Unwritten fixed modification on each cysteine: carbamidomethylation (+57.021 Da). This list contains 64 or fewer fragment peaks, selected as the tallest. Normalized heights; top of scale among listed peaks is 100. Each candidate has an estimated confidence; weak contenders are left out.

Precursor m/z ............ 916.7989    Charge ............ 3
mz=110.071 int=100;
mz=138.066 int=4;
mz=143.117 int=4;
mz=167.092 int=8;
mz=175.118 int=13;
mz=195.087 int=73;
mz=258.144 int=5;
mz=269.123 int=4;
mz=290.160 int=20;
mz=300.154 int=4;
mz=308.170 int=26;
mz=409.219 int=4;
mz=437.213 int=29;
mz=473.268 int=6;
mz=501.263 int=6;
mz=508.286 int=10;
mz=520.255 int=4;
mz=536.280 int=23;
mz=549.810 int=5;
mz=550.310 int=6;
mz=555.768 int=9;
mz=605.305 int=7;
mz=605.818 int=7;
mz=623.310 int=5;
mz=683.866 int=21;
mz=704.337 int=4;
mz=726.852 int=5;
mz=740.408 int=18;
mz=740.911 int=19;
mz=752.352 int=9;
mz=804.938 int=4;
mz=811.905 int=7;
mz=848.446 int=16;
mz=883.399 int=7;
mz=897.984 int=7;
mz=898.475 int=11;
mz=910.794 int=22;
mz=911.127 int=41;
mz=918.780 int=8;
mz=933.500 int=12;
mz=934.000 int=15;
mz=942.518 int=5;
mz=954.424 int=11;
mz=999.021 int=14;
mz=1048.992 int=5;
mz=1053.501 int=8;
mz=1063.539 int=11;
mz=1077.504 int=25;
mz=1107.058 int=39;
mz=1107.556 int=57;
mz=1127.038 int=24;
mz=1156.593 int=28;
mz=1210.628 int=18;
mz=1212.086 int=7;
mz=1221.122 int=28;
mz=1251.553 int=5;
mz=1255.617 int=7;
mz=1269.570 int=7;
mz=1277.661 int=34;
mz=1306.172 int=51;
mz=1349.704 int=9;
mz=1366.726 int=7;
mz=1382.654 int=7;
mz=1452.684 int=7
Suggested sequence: HGLEVSEMAVSELPGNPNAVWTVRR (99%)
Modifications: none; Elemental formula: C119H190N36O37S; Calculated monoisotopic mass: 2747.3813 Da; Explained intensity: 83%; Bonds covered: 15 of 24; From protein: Splicing factor 3B subunit 3 (SF3B3, Q15393); Residues: 440-464; Species: Homo sapiens; Precursor neutral mass: 2747.375 Da; Order taken from the database: P14-N16, P17-R24
Peak annotations:
imm(H) 110.07
b2 195.09
y20^2 M+1 1107.56
y24^2 1306.17
p-17^3 911.13
y20^2 1107.06
y23^2 1277.66
b4 437.21
y22^2 1221.12
y21^2 1156.59
b3 308.17
b5 536.28
p-18^3 910.79
y12^2 683.87
b3-18 290.16
y13^2 M+1 740.91
y13^2 740.41
y15^2 848.45
y17^2 M+1 934.00
y18^2 999.02
y1 175.12
y17^2 933.50
b9 954.42
y19^2 1063.54
a5 508.29
y12-17 1349.70
b7 752.35
b10 1053.50
a2 167.09
b13 1382.65
b8 883.40
y16^2 897.98
b12 1269.57
y12 1366.73
b6-18 605.31
y9^2 M+1 550.31
y9^2 549.81
AVS internal 258.14
b6 623.31
b12-18 1251.55
y14^2 804.94
PGN internal 269.12
a4 409.22
GLE internal 300.15

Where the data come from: Sampled organism(s): Homo sapiens. Proteolysis: trypsin. Precursor fragmentation: HCD.